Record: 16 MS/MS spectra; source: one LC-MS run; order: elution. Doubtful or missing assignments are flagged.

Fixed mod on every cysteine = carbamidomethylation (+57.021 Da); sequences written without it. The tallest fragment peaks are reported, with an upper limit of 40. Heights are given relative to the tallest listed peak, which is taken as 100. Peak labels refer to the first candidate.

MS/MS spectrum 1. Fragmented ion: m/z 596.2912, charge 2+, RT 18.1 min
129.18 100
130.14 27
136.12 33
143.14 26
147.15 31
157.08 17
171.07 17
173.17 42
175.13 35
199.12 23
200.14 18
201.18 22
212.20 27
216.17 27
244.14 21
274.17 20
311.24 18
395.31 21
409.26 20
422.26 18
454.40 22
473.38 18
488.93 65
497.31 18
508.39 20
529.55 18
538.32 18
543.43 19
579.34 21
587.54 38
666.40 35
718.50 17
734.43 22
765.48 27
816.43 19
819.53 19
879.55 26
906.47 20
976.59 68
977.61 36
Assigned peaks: 976.59 (y8), 488.93 (y8^2), 587.54 (p-H2O^2), 977.61 (y8 13C), 666.40 (y5), 175.13 (y1), 136.12 (imm(Y)), 765.48 (y6), 216.17 (b2), 879.55 (y7), 199.12 (b2-NH3), 409.26 (y3 or b4-H2O), 508.39 (b5-H2O), 538.32 (y4), 157.08 (y1-H2O)
Top candidate: TNPNVQEAYR - 0.99
Theoretical neutral mass: 1190.5680 Da | Bond coverage: 6 of 9 | Protein match: Uncharacterized protein (A0A913WVB6) | Protein's organism: Exaiptasia diaphana

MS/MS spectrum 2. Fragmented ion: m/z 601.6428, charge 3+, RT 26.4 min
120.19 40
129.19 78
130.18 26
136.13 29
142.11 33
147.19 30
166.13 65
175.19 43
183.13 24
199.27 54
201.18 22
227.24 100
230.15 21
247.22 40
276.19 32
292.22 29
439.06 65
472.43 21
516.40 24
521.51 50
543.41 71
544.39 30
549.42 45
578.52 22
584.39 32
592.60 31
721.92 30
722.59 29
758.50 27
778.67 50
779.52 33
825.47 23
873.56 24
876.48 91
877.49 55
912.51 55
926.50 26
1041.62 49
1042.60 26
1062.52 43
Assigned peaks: -
Top candidate: no reliable match

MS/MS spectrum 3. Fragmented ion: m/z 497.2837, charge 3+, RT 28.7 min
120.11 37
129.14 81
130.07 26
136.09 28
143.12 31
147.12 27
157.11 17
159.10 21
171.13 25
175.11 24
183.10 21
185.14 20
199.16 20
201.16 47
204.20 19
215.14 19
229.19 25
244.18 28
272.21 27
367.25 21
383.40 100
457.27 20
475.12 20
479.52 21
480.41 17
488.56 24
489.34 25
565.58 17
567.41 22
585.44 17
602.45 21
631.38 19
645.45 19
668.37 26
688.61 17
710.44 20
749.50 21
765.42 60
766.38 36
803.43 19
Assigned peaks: 383.40 (y11^3), 129.14 (y1-H2O), 143.12 (a2), 244.18 (y2), 147.12 (y1), 171.13 (b2), 488.56 (b10^2), 479.52 (b10-H2O^2), 602.45 (y6), 457.27 (y9^2), 585.44 (y6-NH3)
Top candidate: IGATHPLTPSGLTPK - 0.95
Theoretical neutral mass: 1488.8300 Da | Bond coverage: 7 of 14 | Protein match: Enkurin domain-containing protein (A0A913Y9Z3) | Protein's organism: Exaiptasia diaphana

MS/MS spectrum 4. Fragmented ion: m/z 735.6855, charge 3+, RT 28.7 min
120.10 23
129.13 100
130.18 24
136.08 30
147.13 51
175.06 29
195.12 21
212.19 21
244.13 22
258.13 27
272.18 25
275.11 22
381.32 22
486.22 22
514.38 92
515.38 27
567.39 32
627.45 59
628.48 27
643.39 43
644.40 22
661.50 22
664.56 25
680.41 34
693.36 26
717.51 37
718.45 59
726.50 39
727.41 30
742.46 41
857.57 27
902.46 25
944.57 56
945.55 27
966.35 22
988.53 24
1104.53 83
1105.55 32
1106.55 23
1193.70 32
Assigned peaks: 514.38 (y5), 1104.53 (y10), 944.57 (y9), 643.39 (y6), 742.46 (y7), 1105.55 (y10 13C), 175.06 (y1), 857.57 (y8), 258.13 (b2-NH3), 515.38 (y5 13C), 945.55 (y9 13C), 664.56 (y12-H2O^2), 988.53 (b8), 275.11 (b2), 966.35 (y17^2), 644.40 (y6 13C), 486.22 (b4-H2O)
Top candidate: NCKTEINQLCSDVEPGKGR - 0.98
Theoretical neutral mass: 2204.0314 Da | Bond coverage: 9 of 18 | Protein match: Golgi apparatus protein 1 (A0A913YS66) | Protein's organism: Exaiptasia diaphana

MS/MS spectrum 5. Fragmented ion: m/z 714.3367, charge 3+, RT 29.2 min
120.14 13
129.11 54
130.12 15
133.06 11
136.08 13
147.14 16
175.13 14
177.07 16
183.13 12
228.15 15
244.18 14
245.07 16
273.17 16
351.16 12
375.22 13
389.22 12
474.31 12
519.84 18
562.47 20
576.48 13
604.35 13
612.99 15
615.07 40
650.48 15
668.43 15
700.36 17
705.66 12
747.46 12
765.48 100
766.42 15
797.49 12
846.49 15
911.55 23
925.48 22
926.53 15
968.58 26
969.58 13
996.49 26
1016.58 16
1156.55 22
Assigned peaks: -
Top candidate: unidentified

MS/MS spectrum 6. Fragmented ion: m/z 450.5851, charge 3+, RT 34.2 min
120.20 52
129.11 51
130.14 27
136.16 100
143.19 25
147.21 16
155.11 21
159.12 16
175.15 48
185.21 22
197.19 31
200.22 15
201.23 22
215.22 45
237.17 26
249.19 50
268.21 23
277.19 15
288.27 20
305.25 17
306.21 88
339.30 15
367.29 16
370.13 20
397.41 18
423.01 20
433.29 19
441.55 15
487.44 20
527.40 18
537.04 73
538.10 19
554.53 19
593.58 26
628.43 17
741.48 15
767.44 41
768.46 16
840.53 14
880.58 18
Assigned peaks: 129.11 (y1-H2O), 215.22 (a2), 370.13 (y10^3), 554.53 (y10^2), 527.40 (y4), 397.41 (b4), 305.25 (b6^2), 628.43 (y5), 147.21 (y1), 741.48 (y6), 840.53 (y7)
Top candidate: EIPGIVLTDHQK - 0.95
Theoretical neutral mass: 1348.7351 Da | Bond coverage: 7 of 11 | Protein match: Nicastrin (A0A913XD23) | Protein's organism: Exaiptasia diaphana

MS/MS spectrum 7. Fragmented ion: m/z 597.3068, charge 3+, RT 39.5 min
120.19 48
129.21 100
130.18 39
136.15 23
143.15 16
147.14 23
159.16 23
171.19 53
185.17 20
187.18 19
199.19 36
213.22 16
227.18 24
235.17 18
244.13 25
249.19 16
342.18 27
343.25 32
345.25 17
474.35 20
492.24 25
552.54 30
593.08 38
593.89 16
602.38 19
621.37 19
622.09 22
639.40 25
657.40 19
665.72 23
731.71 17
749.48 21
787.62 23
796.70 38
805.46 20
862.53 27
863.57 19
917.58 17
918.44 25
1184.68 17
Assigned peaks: 171.19 (a2), 120.19 (imm(F)), 796.70 (y13^2), 199.19 (b2), 343.25 (b6^2 or y3-H2O), 862.53 (y7), 787.62 (y13-H2O^2), 749.48 (y6), 474.35 (y4), 657.40 (a6), 602.38 (y5), 863.57 (y7 13C), 731.71 (y12^2)
Top candidate: VVEDQNNEIFKLEGR - 0.90
Theoretical neutral mass: 1788.9006 Da | Bond coverage: 6 of 14

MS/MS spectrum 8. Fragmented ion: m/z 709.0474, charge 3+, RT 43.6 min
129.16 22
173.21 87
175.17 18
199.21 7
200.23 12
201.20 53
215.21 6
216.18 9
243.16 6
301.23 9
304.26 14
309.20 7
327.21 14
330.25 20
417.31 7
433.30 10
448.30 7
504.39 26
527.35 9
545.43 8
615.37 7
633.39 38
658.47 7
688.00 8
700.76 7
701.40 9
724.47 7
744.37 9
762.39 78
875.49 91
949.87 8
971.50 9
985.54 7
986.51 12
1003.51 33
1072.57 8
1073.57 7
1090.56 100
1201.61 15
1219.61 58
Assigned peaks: -
Top candidate: no reliable match

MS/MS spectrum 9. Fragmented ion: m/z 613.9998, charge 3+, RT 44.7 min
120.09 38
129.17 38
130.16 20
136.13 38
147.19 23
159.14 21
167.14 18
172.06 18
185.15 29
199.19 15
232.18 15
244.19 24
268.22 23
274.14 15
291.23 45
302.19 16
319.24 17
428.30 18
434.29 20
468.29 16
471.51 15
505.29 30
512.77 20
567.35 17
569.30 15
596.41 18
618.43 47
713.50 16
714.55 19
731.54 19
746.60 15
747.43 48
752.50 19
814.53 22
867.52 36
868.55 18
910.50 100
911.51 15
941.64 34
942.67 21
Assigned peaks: 136.13 (imm(Y)), 129.17 (y1-H2O), 120.09 (imm(F)), 867.52 (y8), 185.15 (a2), 147.19 (y1), 814.53 (y15^2), 434.29 (y8^2), 752.50 (y7), 868.55 (y8 13C), 567.35 (y5)
Top candidate: VIKDAFLSVDGQTGVYK - 0.90
Theoretical neutral mass: 1838.9778 Da | Bond coverage: 5 of 16 | Protein match: Deleted in malignant brain tumors 1 protein-like (A0A913WPJ0) | Protein's organism: Exaiptasia diaphana

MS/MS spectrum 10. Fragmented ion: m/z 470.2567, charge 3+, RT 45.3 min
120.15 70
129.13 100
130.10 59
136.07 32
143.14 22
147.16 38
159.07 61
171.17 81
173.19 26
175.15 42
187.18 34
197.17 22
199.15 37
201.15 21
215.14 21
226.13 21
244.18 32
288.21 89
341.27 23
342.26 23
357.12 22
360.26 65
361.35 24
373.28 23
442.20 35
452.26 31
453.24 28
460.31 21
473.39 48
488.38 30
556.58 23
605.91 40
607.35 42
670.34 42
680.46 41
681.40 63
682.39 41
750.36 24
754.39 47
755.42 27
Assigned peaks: 288.21 (y2), 171.17 (a2), 120.15 (imm(F)), 754.39 (y6), 175.15 (y1), 607.35 (y5), 605.91 (y10^2), 199.15 (b2), 442.20 (y7^2 or y4-H2O), 755.42 (y6 13C), 556.58 (y9^2), 460.31 (y4)
Top candidate: VVVNDKFFGDLR - 0.99
Theoretical neutral mass: 1407.7510 Da | Bond coverage: 7 of 11 | Protein match: DUF885 domain-containing protein (A0A913X5K1) | Protein's organism: Exaiptasia diaphana

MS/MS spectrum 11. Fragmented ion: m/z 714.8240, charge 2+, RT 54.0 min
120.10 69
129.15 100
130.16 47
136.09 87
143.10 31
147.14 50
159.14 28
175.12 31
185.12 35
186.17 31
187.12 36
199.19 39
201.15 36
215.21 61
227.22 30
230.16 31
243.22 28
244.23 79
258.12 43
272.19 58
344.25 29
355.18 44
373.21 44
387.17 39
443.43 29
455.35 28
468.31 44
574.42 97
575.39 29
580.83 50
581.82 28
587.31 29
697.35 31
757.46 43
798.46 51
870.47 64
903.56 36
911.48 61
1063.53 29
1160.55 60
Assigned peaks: -
Top candidate: no peptide assigned

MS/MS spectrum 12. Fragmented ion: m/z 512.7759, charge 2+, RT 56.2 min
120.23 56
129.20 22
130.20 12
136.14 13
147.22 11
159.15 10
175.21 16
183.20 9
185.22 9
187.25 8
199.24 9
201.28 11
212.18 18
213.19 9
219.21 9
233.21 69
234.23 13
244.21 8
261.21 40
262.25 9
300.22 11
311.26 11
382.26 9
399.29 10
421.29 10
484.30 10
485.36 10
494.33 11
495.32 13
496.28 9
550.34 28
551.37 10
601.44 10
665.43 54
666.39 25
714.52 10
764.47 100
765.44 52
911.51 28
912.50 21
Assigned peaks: 764.47 (y6), 233.21 (a2), 120.23 (imm(F)), 665.43 (y5), 765.44 (y6 13C), 261.21 (b2), 911.51 (y7), 550.34 (y4), 666.39 (y5 13C), 912.50 (y7 13C), 175.21 (y1), 551.37 (y4 13C), 421.29 (y3)
Top candidate: LFVDEVFR - 0.98
Theoretical neutral mass: 1023.5389 Da | Bond coverage: 6 of 7 | Protein match: Endothelin-converting enzyme 1 (A0A913XEG4) | Protein's organism: Exaiptasia diaphana

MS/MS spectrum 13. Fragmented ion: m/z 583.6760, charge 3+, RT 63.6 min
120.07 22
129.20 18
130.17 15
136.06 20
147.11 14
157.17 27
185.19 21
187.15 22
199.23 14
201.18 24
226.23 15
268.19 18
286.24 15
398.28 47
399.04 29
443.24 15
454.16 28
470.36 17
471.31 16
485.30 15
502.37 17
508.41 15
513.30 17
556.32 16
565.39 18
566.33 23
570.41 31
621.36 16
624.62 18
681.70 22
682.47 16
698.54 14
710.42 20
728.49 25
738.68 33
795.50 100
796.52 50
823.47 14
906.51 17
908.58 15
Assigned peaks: 795.50 (y8), 796.52 (y8 13C), 398.28 (y8^2 or y4-H2O), 570.41 (y6), 157.17 (a2), 728.49 (b7), 185.19 (b2), 710.42 (b7-H2O), 129.20 (y1-H2O), 268.19 (b3-H2O), 470.36 (b5), 513.30 (y5), 908.58 (y9), 286.24 (b3), 147.11 (y1), 823.47 (b8-H2O), 698.54 (y7)
Top candidate: ALTLAEEILPQGPVAVK - 0.99
Theoretical neutral mass: 1748.0084 Da | Bond coverage: 10 of 16 | Protein match: Uncharacterized protein (A0A913X2Q1) | Protein's organism: Exaiptasia diaphana

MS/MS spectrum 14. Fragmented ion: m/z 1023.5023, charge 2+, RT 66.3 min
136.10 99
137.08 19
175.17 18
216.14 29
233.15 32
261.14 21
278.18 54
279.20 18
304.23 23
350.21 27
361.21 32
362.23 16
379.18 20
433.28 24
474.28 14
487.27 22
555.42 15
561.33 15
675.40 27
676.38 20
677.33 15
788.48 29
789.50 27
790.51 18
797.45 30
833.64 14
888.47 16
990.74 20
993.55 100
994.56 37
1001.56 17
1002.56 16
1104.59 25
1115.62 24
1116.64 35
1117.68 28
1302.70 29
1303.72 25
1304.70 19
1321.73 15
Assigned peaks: 993.55 (y9), 994.56 (y9 13C), 797.45 (y7), 350.21 (b3), 1104.59 (y10-NH3), 555.42 (y4), 1321.73 (y12), 561.33 (y10^2 or b5-NH3)
Top candidate: YGEVEFSLQPVGGQNFFK - 0.90
Theoretical neutral mass: 2044.9894 Da | Bond coverage: 5 of 17 | Protein match: Uncharacterized protein (A0A913X787) | Protein's organism: Exaiptasia diaphana

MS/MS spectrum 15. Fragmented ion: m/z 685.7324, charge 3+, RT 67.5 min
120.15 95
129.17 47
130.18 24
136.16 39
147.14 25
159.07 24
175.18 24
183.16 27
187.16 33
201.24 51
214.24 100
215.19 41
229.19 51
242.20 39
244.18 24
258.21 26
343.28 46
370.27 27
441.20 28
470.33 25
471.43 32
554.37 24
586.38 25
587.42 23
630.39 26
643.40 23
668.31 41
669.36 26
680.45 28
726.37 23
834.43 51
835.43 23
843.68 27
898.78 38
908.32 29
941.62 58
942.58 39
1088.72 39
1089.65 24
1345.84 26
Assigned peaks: -
Top candidate: no reliable match

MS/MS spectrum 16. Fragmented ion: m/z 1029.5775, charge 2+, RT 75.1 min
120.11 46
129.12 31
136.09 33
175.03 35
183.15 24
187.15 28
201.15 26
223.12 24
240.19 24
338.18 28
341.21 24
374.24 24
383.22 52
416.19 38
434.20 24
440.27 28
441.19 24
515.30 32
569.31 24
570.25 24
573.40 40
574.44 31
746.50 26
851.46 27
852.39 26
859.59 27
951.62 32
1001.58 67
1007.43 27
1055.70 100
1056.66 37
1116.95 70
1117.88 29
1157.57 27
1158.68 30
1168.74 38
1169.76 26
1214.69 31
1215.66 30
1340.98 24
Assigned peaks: 1055.70 (y11), 120.11 (imm(F)), 1168.74 (y12), 416.19 (b4-H2O), 1056.66 (y11 13C), 515.30 (b5-H2O), 129.12 (y1-H2O), 187.15 (b2-H2O or y2-NH3), 859.59 (y9), 1169.76 (y12 13C), 374.24 (y4), 434.20 (b4)
Top candidate: GFQTVEEVLPVGTTLLGIGK - 0.90
Theoretical neutral mass: 2057.1409 Da | Bond coverage: 5 of 19 | Protein match: RING-type E3 ubiquitin transferase (A0A913Y0U8) | Protein's organism: Exaiptasia diaphana

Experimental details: The sample analysed here came from Exaiptasia diaphana. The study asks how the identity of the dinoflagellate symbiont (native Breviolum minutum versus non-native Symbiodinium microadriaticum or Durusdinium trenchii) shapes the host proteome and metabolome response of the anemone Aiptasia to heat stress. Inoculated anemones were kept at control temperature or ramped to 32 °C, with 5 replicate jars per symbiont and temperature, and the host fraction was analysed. Recorded for this sample: material: host tissue fraction (symbionts removed). Peptides were produced with trypsin as the protease. Instrument and fragmentation method: Orbitrap Fusion Lumos, HCD. The fragment scans are low resolution (about ±0.5 m/z).